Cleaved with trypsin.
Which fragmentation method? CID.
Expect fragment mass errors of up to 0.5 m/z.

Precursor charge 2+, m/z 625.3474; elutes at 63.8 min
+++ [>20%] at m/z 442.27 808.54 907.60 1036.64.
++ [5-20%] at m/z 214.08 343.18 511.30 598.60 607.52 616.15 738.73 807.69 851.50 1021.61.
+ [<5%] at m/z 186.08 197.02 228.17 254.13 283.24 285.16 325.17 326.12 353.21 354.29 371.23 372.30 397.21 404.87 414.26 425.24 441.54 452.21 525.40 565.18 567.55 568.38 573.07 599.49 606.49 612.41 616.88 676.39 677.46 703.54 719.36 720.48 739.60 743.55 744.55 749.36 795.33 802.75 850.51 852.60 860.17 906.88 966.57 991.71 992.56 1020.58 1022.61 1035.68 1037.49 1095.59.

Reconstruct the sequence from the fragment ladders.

Precursor m/z 625.3474, charge 2+, neutral mass 1248.680 Da.

y-ion ladder, read starting at the C-terminus, from H2O plus a proton (19.018):
y(n) 397.21: +378.19 = a gap that this step does not resolve
y(n) 525.40: +128.19 = K/Q
y(n) 612.41: +87.01 = S
y(n) 808.54: +196.13 = tentatively P + V, order unknown
y(n) 907.60: +99.06 = V
y(n) 1036.64: +129.04 = E
The whole peptide (MH+) lies 213.05 above the last y ion, matching tentatively G + R, or N + V, order unknown

b series (read from the N-terminus; start 1.007, a proton):
b2 214.08: +213.07 = tentatively G + R, or N + V, order unknown
b3 343.18: +129.10 = E
b4 442.27: +99.09 = V
b(n) 966.57: +524.30 = a gap that this step does not resolve
b(n) 1095.59: +129.02 = E
Whole peptide (MH+, less water) minus the last b ion: 136.09 = a gap that this step does not resolve

Between the cleavages of b 966.57 and y 397.21, by the precursor mass: 113.09 = L/I

The steps fix <213.07>EV<196.13>S(K/Q)LE<136.09>, where a mass stands for residues that they leave open. Read L as L or I.

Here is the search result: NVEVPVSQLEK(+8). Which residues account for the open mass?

213.07 Da is NV, whose residues add up to 213.111.
196.13 Da is PV, whose residues add up to 196.121.
136.09 Da is K(+8), whose residues add up to 136.109.
Calculated mass 1248.681 Da; observed 1248.680 Da.

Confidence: 0.99
Matched peaks: 186.08 is a2; 197.02 is b2-NH3; 214.08 is b2; 325.17 is b3-H2O; 343.18 is b3; 397.21 is y3; 414.26 is a4; 425.24 is b4-NH3; 442.27 is b4; 511.30 is a5; 525.40 is y4; 568.38 is y10++; 612.41 is y5; 616.15 is p-H2O++; 808.54 is y7; 907.60 is y8; 966.57 is b9; 1036.64 is y9; 1037.49 is y9 13C; 1095.59 is b10